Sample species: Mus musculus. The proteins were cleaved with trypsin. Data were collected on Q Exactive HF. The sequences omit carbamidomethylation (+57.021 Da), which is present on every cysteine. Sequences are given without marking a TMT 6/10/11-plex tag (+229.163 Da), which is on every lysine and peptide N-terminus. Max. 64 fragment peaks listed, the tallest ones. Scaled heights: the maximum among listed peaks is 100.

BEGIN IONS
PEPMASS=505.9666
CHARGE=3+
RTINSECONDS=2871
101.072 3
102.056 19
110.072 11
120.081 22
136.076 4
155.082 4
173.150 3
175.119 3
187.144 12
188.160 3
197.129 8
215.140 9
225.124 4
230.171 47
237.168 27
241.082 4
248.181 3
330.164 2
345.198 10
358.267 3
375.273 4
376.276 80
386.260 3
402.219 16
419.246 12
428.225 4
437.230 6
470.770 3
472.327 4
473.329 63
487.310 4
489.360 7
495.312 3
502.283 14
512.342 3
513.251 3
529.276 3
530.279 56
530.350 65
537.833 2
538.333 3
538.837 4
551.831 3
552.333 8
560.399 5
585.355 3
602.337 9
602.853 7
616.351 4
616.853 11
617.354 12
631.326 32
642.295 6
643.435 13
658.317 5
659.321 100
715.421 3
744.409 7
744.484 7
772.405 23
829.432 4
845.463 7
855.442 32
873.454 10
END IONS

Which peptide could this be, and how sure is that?
* DGQELTLGPK [99%]

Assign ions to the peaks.
Imm-Q = 101.072, Imm-E = 102.056, int. GP = 155.082, int. LT-CO = 187.144, int. LT-H2O = 197.129, int. LT = 215.140, whole tag = 230.171, y2++ = 237.168, b1+ = 345.198, y1-H2O+ = 358.267, y1+ = 376.276, b2+ = 402.219, y2+ = 473.329, a3+ = 502.283, y3-H2O+ = 512.342, b3-NH3+ = 513.251, b3+ = 530.279, y3+ = 530.350, a4+ = 631.326, b4-NH3+ = 642.295, y4+ = 643.435, b4+ = 659.321, a5+ = 744.409, y5+ = 744.484, b5+ = 772.405, a6+ = 845.463, b6-H2O+ = 855.442, b6+ = 873.454

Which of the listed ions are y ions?
y1, y2, y3, y4 and y5.

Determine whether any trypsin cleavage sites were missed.
No missed cleavages.

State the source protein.
Titin (Ttn, A2ASS6), residues 5503 to 5512.